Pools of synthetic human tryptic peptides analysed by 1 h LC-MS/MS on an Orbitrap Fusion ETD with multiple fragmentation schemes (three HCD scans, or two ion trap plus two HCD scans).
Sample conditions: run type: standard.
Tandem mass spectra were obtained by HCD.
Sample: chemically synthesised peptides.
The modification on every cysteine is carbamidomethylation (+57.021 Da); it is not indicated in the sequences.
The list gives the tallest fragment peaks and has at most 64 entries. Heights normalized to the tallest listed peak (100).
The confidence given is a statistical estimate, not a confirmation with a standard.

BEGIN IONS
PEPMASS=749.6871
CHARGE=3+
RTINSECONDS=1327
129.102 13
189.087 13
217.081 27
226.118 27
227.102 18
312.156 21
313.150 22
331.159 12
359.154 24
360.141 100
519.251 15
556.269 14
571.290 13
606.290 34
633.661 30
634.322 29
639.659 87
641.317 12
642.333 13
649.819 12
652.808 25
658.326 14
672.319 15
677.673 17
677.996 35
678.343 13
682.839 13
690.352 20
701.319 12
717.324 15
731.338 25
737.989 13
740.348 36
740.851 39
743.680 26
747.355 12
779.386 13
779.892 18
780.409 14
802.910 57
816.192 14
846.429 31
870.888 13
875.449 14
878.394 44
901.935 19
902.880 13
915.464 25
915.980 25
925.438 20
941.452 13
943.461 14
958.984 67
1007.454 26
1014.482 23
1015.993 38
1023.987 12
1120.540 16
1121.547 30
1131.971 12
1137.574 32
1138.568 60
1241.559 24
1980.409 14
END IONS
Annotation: 878.394 -> y9, 1015.993 -> y20²⁺, 606.290 -> y6, 217.081 -> b2, 743.680 -> precursor-H2O³⁺, 1007.454 -> y10, 652.808 -> y13²⁺, 915.464 -> a9, 925.438 -> b9-H2O, 1120.540 -> y11, 717.324 -> y7-NH3, 519.251 -> y5, 658.326 -> b6, 943.461 -> b9, 189.087 -> a2
Top hit: ESPSTRPSTPSLEGSQSSAEGR
Confidence in the match: fairly confident
Not ruled out: none close
Modified residues: none
Theoretical neutral mass: 2246.0411 Da
Precursor error: -0.7 ppm
Bond coverage: 8 of 21